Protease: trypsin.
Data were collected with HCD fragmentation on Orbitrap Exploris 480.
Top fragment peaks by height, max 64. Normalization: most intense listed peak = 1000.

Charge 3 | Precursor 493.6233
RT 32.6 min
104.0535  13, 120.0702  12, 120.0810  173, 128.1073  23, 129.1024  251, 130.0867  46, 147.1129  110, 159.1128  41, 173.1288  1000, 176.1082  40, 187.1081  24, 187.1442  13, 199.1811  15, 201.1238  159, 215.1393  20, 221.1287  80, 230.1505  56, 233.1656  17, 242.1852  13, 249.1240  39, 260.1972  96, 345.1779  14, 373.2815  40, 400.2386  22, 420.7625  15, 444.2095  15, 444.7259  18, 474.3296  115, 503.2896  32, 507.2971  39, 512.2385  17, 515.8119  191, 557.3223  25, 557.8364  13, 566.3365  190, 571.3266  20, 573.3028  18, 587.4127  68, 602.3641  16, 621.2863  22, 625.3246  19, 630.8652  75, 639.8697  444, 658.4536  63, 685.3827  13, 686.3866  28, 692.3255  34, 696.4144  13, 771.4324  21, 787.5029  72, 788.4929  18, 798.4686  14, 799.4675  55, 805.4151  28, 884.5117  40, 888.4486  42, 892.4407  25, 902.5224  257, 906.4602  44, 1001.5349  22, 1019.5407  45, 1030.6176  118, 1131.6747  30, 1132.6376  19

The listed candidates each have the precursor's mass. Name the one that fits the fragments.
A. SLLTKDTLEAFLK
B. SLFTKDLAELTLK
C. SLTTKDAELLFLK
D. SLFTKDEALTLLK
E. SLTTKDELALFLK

Which one? D, SLFTKDEALTLLK.

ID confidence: very high, 99%
What each peak is: a(2) at 173.1288; y(11)(2+) at 639.8697; y(8) at 902.5224; y(1)-H2O at 129.1024; y(9)(2+) at 515.8119; y(10)(2+) at 566.3365; imm(F) at 120.0810; b(2) at 201.1238; y(9) at 1030.6176; y(4) at 474.3296; y(1) at 147.1129; y(2) at 260.1972; int(FT-CO) at 221.1287; y(11)-H2O(2+) at 630.8652; y(5) at 587.4127; y(6) at 658.4536; int(TK) at 230.1505; y(1)-NH3 at 130.0867; y(3) at 373.2815; y(8)-H2O at 884.5117; y(9)-NH3(2+) at 507.2971; int(FT) at 249.1240; y(10) at 1131.6747; b(8) at 892.4407; int(LT) at 215.1393; int(KDEA) at 444.2095; int(TKD) at 345.1779; y(12)(2+) at 696.4144; y(2)-H2O at 242.1852; y(3)(2+) at 187.1442